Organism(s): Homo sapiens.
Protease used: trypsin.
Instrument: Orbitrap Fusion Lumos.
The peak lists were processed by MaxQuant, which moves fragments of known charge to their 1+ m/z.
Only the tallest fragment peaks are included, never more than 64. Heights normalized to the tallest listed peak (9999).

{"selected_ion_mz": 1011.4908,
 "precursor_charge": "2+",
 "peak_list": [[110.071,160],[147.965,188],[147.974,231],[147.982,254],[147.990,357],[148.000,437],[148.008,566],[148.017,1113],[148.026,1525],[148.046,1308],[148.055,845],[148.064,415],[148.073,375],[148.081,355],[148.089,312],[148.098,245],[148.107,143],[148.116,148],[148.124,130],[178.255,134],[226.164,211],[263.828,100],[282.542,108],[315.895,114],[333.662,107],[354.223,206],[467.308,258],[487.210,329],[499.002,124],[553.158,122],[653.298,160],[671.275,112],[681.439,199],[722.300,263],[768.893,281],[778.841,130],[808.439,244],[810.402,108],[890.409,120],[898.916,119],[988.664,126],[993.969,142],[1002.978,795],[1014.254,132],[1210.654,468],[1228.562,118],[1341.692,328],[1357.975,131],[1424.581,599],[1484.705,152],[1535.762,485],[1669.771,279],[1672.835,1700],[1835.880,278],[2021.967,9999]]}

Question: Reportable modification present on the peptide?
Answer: Yes, the peptide has a heavy SILAC label on K18.

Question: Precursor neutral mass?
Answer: The neutral mass is 2020.967 Da, from (m/z − 1.00728) × 2.

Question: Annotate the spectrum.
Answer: H immonium at 110.071, y2 at 226.164, y3 at 354.223, y4 at 467.308, b3 at 487.210, b12²⁺ at 671.275, y6 at 681.439, b16-NH3²⁺ at 890.409, b16²⁺ at 898.916, precursor-NH3²⁺ at 1002.978, y12 at 1210.654, y13 at 1341.692, b13-H2O at 1424.581, y15 at 1535.762, y16 at 1672.835, precursor at 2021.967

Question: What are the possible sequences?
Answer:
- WYHGHMSGGQAETLLQAK[+8.0142]: confident

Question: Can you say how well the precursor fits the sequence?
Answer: The calculated value is m/z 1011.4907, and the resulting error is +0.1 ppm.

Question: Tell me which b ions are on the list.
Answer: b3, b12 and b16.

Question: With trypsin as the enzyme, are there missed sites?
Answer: Missed cleavages: none.